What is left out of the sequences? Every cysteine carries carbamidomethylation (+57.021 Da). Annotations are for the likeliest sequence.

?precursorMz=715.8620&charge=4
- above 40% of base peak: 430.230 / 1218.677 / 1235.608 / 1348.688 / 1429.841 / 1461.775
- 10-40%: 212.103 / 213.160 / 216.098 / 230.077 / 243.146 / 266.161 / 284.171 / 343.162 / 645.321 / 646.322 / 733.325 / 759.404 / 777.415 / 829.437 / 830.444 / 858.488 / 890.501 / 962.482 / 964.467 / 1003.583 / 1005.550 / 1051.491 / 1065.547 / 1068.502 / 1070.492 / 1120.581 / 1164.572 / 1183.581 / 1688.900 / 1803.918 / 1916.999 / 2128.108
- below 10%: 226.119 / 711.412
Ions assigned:
284.17 → y2
711.41 → y6
858.49 → y7
1005.55 → y8
1120.58 → y9
1235.61 → y10
1348.69 → y11
1461.78 → y12
1688.90 → y14
1803.92 → y15
1917.00 → y16
2128.11 → y18
230.08 → b2
733.33 → b6
266.16 → y2-H2O
212.10 → internal NP
243.15 → internal NK
343.16 → internal NLD
Peptide candidates:
1) [Carbamyl]-DAFNKNPNLDNLLLDDFFKDAIHK (prob. 0.80)
2) anything else (prob. 0.20)
Observed mass: 2859.419 Da

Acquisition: Source species: Nematostella vectensis. The proteins were cleaved with trypsin. Instrument of acquisition: Q Exactive. Charge deconvolution was applied to those fragments whose charge was readable.